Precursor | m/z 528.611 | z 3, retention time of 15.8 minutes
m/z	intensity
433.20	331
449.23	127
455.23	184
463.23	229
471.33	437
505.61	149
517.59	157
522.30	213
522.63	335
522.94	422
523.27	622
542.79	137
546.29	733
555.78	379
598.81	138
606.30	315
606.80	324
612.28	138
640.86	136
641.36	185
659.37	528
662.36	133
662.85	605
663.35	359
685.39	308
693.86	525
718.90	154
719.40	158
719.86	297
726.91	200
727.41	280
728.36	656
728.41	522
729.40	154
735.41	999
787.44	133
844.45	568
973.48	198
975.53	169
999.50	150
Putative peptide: KMLTHEGQIIEER - 99%
Chemical formula: C67H114N20O22S | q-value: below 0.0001 | Precursor neutral mass: 1582.811 Da | Residues whose order the peaks leave open: M2-L3, G7-Q8, E11-R13
Identified fragments: 546.29 [y4+]; 728.36 [y12++]; 523.27 [precursor-NH3+++ 13C]; 844.45 [y7+]; 659.37 [y5+]; 522.94 [precursor-NH3+++]; 555.78 [y9++]; 433.20 [y3+]; 606.80 [y10++ 13C]; 606.30 [y10++]; 719.86 [y12-NH3++]; 463.23 [b8++]; 973.48 [y8+]; 641.36 [y5-H2O+]

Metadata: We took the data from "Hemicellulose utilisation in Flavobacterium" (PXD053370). This one is from Flavobacterium sp. F52. Conditions of this sample: strain: DSM2064 (UW101); material: whole cells; medium: minimal A medium with glucose. Protease for the digest: trypsin. Which instrument? Orbitrap Fusion.